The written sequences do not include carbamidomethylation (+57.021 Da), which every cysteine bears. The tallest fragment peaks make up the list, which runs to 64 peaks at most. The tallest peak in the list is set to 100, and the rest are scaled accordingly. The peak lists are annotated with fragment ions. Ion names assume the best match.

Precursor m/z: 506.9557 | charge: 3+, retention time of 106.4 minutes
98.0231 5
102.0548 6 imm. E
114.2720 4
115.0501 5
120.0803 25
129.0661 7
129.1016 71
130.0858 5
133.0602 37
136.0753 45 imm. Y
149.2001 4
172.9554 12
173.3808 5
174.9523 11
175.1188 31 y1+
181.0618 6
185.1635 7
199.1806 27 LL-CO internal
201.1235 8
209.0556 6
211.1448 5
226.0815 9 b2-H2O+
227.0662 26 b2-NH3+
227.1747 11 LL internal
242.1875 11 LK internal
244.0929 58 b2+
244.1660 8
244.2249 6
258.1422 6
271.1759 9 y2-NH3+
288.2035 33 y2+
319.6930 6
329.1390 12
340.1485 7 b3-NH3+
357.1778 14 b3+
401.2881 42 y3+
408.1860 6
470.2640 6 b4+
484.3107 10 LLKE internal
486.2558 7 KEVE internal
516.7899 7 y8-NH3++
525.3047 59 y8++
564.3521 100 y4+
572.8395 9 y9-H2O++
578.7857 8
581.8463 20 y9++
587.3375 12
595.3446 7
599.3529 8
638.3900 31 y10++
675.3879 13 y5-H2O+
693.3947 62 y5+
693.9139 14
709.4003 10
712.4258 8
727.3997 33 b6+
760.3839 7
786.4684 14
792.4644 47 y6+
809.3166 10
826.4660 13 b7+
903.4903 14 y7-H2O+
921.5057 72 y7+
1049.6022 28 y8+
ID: DQLLKEVEYLLR
Chance of being right: 0.99
Other candidates: none found
Chemical formula: C69H115N17O21; Theoretical neutral mass: 1517.8453 Da; Bonds covered: 10 of 11; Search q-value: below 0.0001; Measured neutral mass: 1517.845 Da; Residues the ladder does not order: D1-Q2

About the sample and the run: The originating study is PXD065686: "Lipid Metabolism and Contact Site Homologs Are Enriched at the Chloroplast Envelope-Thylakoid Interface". Sample species: Lathyrus oleraceus. Digestion was done with trypsin. Measured on Orbitrap Eclipse.